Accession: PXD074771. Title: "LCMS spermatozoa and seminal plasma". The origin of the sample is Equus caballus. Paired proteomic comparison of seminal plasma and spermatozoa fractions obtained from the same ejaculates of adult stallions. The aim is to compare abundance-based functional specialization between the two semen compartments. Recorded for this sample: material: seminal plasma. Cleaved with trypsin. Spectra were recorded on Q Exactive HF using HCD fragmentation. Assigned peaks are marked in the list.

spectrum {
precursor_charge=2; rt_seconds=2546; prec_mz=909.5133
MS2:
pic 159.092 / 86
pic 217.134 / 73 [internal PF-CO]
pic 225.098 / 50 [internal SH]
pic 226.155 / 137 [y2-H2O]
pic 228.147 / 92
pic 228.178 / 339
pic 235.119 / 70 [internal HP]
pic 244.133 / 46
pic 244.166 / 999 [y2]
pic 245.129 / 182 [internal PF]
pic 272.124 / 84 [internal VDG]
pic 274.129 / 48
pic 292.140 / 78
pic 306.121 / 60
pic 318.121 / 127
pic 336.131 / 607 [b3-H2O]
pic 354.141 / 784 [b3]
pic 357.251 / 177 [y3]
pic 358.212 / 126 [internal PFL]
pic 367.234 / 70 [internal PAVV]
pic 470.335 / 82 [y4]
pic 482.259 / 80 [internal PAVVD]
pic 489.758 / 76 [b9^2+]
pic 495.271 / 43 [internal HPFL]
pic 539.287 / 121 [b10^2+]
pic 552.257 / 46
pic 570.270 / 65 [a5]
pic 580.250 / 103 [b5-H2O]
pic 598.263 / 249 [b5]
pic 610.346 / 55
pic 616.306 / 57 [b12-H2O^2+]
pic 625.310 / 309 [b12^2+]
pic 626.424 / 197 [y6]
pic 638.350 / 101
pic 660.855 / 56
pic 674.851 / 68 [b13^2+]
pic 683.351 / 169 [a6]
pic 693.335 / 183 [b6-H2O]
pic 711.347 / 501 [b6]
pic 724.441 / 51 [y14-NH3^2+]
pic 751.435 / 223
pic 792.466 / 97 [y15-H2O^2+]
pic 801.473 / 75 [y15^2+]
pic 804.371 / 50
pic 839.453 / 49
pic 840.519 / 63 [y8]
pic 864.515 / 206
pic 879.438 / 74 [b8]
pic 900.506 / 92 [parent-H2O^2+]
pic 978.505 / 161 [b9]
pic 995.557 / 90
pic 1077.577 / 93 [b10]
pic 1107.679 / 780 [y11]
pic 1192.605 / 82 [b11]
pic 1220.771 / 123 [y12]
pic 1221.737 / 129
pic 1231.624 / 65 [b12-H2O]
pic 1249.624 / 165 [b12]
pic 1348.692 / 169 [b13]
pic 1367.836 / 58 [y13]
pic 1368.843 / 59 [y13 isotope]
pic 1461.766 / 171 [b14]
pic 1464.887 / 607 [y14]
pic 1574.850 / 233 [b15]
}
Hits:
- ESHPFLPAVVDGVLLPK: 99%
Modifications: none
Calculated monoisotopic mass: 1817.0087 Da
Explained intensity: 83%
Protein: Carboxylic ester hydrolase (LOC100050992, A0A3Q2HQV6)
Species: Equus caballus
Order not fixed by the main ion series: E1-S2, P7-A8, P16-K17